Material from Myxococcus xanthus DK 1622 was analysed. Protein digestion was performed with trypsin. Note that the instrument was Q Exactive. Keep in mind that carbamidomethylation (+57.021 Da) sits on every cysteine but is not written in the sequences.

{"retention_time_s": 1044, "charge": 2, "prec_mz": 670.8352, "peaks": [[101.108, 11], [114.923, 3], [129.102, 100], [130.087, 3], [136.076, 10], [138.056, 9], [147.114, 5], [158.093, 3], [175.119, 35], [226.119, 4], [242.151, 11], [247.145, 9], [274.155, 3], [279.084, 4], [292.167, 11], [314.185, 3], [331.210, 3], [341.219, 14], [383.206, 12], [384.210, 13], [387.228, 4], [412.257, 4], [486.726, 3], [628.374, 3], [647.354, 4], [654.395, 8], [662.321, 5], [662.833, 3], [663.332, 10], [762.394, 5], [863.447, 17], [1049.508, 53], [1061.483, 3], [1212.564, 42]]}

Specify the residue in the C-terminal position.
That is arginine (R).

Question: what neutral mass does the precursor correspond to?
(m/z − 1.00728) × 2 = 1339.656 Da.

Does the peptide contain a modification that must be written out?
No, nothing to report.

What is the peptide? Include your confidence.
{"KYGETVCTAGVR": 0.99}

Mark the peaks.
y10 1049.508, y11 1212.564, y1 175.119, y8 863.447, a1 101.108, b2 292.167, y6 663.332, Y immonium 136.076, y7 762.394, parent-17(2+) 662.321, y3 331.210, y3-17 314.185, y1-17 158.093, b2-18 274.155

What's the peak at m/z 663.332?
The peak at m/z 663.332 is assigned to y6, which represents the last 6 residues (CTAGVR), charge 1+.

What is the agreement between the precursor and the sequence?
Using the theoretical m/z of 670.8350, one obtains an error of +0.3 ppm.

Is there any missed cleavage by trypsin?
Yes, 1; the enzyme did not cut after K1.

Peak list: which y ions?
y1, y3, y6, y7, y8, y10 and y11.